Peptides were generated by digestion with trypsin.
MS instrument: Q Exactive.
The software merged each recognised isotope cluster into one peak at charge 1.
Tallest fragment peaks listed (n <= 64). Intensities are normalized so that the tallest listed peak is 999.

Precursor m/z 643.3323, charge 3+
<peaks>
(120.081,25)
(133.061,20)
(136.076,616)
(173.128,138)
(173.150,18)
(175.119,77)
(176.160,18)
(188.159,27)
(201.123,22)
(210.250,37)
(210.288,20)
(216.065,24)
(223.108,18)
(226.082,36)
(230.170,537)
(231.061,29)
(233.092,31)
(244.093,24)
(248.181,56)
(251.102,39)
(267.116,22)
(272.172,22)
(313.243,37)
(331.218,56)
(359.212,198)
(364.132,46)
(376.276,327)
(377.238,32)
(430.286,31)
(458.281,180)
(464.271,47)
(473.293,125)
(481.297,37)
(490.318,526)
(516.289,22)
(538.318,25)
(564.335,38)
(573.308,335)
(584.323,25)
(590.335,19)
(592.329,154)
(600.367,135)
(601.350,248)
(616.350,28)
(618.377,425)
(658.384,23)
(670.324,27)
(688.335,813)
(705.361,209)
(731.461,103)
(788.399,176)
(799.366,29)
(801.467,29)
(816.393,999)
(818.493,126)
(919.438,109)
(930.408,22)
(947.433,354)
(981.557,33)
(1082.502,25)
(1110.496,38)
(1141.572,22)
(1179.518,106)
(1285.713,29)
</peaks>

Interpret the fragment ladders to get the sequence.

The neutral mass of the precursor (m/z 643.3323, 3+) is 1926.975 Da.

Starting from water plus a proton (19.018), the y series reads from the C-terminus:
y1 376.276: +357.258 = K(+229.16)
y2 490.318: +114.042 = N
y3 618.377: +128.059 = Q
y4 731.461: +113.084 = L/I
y5 818.493: +87.032 = S
y6 981.557: +163.064 = Y
Spacing between the final y ion and MH+: 946.43 = unidentified residues

b series, N-terminal end first, starting from the mass of a proton (1.007):
b1 359.212: +358.205 = E with the terminal +229.16
b2 458.281: +99.069 = V
b3 573.308: +115.027 = D
b4 688.335: +115.027 = D
b5 816.393: +128.058 = Q
b6 947.433: +131.040 = M
b7 1110.496: +163.063 = Y

The peptide [TMT6plex]-EVDDQMYSIQNK[TMT6plex] is the match, with a theoretical mass of 1926.976 Da. Note that the steps do not separate L from I.

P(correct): 99%
What each peak is: 816.39 [b_5], 688.34 [b_4], 136.08 [imm(Y)], 230.17 [intact tag], 490.32 [y_2], 618.38 [y_3], 947.43 [b_6], 573.31 [b_3], 376.28 [y_1], 601.35 [y_3-NH3], 359.21 [b_1], 458.28 [b_2], 788.40 [a_5], 173.13 [internal SI-CO], 600.37 [y_3-H2O], 818.49 [y_5], 473.29 [y_2-NH3], 919.44 [a_6], 1179.52 [b_8-H2O], 731.46 [y_4], 331.22 [a_1], 251.10 [internal YS], 1110.50 [b_7], 981.56 [y_6], 233.09 [internal YS-H2O], 430.29 [a_2], 799.37 [b_5-NH3], 801.47 [y_5-NH3], 231.06 [internal DD], 670.32 [b_4-H2O], 1082.50 [a_7], 244.09 [internal DQ], 201.12 [internal SI], 930.41 [b_6-NH3], 223.11 [internal YS-CO]